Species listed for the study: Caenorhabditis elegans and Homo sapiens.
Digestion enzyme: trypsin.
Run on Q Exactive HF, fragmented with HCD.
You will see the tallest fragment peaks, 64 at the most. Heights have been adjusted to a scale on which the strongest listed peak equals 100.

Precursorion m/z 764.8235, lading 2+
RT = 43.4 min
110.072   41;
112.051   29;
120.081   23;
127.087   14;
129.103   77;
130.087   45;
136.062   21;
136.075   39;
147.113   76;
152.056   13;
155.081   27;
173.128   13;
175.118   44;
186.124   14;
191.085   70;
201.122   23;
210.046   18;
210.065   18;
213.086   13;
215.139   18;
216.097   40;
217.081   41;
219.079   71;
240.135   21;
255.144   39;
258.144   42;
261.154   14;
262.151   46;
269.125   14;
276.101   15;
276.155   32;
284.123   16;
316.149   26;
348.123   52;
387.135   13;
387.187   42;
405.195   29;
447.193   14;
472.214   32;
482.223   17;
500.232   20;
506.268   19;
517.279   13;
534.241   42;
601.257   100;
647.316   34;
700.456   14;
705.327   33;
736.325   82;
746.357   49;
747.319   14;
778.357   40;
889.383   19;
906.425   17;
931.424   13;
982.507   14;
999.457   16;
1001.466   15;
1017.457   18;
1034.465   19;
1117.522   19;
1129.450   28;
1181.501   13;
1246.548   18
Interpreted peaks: y_1 +K (147.113); y_2 +E (276.155); y_3 +E (405.195); y_4 +E (534.241); y_5 +L (647.316); y_6 +M (778.357); y_7 +Q (906.425); y_8 +Q (1034.465); y_9 +M(ox) (1181.501); b_2 +M(ox)A (219.079); b_3 +E (348.123); y_1-H2O (129.103); y_1-NH3 (130.087); y_2-H2O (258.144); y_3-H2O (387.187); y_7-NH3 (889.383); y_8-NH3 (1017.457); y_9-CH4SO (1117.522); b_2-CH4SO (155.081); b_3-CH4SO (284.123); a_2 (191.085)
What it could be:
* M(ox)AEM(ox)QQMLEEEK, probability 0.99
Chemical formula: C60H101N15O25S3; Theoretical neutral mass: 1527.6255 Da; Precursor error: +4.5 ppm; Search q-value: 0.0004; From protein: Non-muscle myosin heavy chain II (nmy-2, Q22869); Observed mass: 1527.632 Da; Order not shown by the fragments: M1-A2